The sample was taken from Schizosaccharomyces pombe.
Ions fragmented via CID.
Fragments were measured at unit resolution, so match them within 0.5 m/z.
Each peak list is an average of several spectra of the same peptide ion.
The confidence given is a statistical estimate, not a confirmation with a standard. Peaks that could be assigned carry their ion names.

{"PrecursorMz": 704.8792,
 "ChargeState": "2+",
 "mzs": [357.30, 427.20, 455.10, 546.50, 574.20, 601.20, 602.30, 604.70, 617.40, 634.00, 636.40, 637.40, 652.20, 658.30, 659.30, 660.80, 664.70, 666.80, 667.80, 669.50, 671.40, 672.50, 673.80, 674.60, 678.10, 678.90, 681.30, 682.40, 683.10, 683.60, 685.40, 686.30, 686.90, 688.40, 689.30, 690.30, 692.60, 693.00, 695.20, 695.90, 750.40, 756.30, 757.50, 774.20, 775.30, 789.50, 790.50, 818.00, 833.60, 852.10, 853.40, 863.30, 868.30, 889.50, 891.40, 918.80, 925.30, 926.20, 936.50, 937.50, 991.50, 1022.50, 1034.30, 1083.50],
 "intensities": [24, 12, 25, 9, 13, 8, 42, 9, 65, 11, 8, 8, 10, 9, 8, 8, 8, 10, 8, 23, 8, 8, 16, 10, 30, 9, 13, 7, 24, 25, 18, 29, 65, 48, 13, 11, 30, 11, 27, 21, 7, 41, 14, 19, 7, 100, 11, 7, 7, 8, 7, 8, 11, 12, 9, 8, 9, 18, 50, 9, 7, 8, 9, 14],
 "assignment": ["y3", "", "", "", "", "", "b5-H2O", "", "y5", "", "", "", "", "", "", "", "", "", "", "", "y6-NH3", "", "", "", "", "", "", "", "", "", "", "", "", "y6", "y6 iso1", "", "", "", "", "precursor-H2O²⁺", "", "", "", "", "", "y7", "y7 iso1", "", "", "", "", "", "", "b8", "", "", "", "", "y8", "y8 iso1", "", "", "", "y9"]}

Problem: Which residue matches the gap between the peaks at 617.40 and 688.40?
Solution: Observed 71.00, residue mass 71.04, matched to alanine (A).

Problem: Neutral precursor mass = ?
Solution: Computed: 1407.744 Da. Method: (m/z − 1.00728) × 2.

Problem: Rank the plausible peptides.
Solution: EPVFFTAPYPLK
How sure: 99%

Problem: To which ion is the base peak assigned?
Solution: It is y7 at m/z 789.50: the last 7 residues (TAPYPLK), charge 1+.

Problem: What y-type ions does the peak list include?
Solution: y3, y5, y6, y7, y8 and y9.

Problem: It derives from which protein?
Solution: Meiotically up-regulated gene 183 protein (mug183, Q92348), residues 160 to 171.